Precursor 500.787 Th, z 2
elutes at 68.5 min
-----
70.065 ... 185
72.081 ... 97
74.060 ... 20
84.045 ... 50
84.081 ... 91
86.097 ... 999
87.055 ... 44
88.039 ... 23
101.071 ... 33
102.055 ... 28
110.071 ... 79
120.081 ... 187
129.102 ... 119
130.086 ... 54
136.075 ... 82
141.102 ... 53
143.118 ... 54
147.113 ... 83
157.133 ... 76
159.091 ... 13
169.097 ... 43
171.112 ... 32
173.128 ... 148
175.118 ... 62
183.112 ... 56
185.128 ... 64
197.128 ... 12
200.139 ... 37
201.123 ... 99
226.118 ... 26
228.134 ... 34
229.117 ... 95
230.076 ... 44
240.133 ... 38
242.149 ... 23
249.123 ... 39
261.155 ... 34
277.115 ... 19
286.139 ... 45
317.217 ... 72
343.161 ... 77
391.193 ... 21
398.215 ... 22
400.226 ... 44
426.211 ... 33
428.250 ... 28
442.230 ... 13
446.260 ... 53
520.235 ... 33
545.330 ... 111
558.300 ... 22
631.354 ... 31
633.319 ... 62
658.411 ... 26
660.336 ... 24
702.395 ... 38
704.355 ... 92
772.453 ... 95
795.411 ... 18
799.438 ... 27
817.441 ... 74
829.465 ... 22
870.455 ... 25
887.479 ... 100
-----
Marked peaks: 72.081 (imm V) | 84.045 (imm E-H2O) | 84.081 (imm K-NH3) | 86.097 (imm L/I) | 87.055 (imm N) | 88.039 (imm D) | 102.055 (imm E) | 129.102 (y1-H2O) | 130.086 (y1-NH3) | 143.118 (internal-GI-CO) | 147.113 (y1) | 171.112 (internal-GI) | 200.139 (internal-NI-CO) | 201.123 (a2) | 228.134 (internal-NI) | 229.117 (b2) | 230.076 (internal-DN) | 286.139 (internal-VEG) | 317.217 (y3) | 343.161 (b3) | 428.250 (y4-H2O) | 442.230 (internal-DNIV) | 446.260 (y4) | 545.330 (y5) | 658.411 (y6) | 772.453 (y7) | 870.455 (y8-NH3) | 887.479 (y8)
Top hit: IDNIVEGIK (confident)
PTMs: none | Elemental formula: C44H77N11O15 | Calculated monoisotopic mass: 999.5601 Da | Backbone bonds with an ion: 7 of 8 | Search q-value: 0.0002 | Observed mass: 999.559 Da

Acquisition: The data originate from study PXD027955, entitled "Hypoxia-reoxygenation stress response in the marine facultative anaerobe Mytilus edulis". Taxonomy: Mytilus edulis. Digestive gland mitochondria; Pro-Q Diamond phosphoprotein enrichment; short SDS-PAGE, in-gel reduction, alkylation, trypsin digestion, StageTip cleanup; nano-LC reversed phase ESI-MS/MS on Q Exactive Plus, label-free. For digestion, trypsin was used.